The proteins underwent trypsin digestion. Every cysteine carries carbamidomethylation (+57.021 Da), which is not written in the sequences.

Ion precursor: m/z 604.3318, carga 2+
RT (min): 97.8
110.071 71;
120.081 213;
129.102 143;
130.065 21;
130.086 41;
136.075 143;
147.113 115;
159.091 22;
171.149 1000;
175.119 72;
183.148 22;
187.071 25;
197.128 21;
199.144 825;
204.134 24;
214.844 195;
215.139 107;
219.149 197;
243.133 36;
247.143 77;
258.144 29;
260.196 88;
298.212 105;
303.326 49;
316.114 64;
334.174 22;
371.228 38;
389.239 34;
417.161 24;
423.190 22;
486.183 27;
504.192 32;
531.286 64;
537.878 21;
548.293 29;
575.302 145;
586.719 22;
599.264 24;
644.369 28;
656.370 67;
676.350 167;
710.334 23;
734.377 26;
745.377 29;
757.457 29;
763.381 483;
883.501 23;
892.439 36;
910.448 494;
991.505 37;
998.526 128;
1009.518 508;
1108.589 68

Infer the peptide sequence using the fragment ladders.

The precursor at m/z 604.3318 with charge 2+ has a neutral mass of 1206.649 Da.

Reading the y ions from the C-terminus, with water plus a proton (19.018) as the start:
y1 147.113: +128.095 = K
y2 260.196: +113.083 = L/I
y3 389.239: +129.043 = E
y? 575.302: +186.063 = maybe W, or A + D, or E + G; order not shown
y? 676.350: +101.048 = T
y? 763.381: +87.031 = S
y? 910.448: +147.067 = F
y? 1009.518: +99.070 = V
y? 1108.589: +99.071 = V
From the last y ion to the intact peptide (MH+): 99.07 = V

b series, read from the N-terminus, beginning at a proton (1.007):
b2 199.144: +198.137 = maybe V + V
b3 298.212: +99.068 = V

The steps fix VVVFST<186.063>ELK, where a mass stands for residues that they leave open. Read L as L or I.

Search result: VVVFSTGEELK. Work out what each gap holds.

186.063: GE, 186.064 by calculation
Peptide mass: 1206.650 Da (calculated).

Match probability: 99%
Peak assignments: 120.08 = immonium F, 129.10 = y1-H2O, 130.09 = y1-NH3, 147.11 = y1, 171.15 = a2, 187.07 = internal GE, 199.14 = b2, 215.14 = internal EL-CO, 219.15 = internal VF-CO, 243.13 = internal EL, 247.14 = internal VF, 260.20 = y2, 298.21 = b3, 316.11 = internal GEE, 334.17 = internal VFS, 371.23 = y3-H2O, 389.24 = y3, 417.16 = internal TGEE, 575.30 = y5, 676.35 = y6, 745.38 = y7-H2O, 763.38 = y7, 892.44 = y8-H2O, 910.45 = y8, 991.51 = y9-H2O, 1009.52 = y9, 1108.59 = y10